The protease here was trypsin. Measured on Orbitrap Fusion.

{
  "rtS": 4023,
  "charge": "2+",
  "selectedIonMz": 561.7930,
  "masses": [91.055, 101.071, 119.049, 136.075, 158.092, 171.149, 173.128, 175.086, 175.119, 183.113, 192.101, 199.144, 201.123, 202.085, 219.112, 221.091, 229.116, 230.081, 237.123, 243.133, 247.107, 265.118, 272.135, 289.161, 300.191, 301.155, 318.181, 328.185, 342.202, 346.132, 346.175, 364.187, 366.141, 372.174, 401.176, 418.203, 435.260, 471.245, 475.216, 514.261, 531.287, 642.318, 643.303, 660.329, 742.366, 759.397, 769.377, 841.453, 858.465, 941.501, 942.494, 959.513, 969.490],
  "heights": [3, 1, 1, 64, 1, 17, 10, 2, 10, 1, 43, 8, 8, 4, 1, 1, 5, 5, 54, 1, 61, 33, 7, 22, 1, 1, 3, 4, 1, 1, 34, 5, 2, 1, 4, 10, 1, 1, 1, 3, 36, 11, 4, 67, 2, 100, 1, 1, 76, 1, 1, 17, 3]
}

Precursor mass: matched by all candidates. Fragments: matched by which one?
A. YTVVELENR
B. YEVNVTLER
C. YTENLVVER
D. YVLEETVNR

Choice A, YTVVELENR. Matched b and y ions stand at 10 for A, 2 for B, 4 for C and 3 for D.

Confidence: 99%
Matched peaks: imm(Y) at 136.075 | y1-NH3+ at 158.092 | int. VV-CO at 171.149 | int. TV-CO at 173.128 | y1+ at 175.119 | int. TV-H2O at 183.113 | int. VV at 199.144 | int. TV at 201.123 | int. VE at 229.116 | a2+ at 237.123 | int. EL at 243.133 | b2-H2O+ at 247.107 | b2+ at 265.118 | y2-NH3+ at 272.135 | y2+ at 289.161 | int. TVV at 300.191 | int. VVE at 328.185 | int. VEL at 342.202 | b3-H2O+ at 346.175 | b3+ at 364.187 | int. ELE at 372.174 | y3-NH3+ at 401.176 | y3+ at 418.203 | int. VELE at 471.245 | y4-NH3+ at 514.261 | y4+ at 531.287 | y5-H2O+ at 642.318 | y5-NH3+ at 643.303 | y5+ at 660.329 | y6-NH3+ at 742.366 | y6+ at 759.397 | y7+ at 858.465 | y8-H2O+ at 941.501 | y8-NH3+ at 942.494 | y8+ at 959.513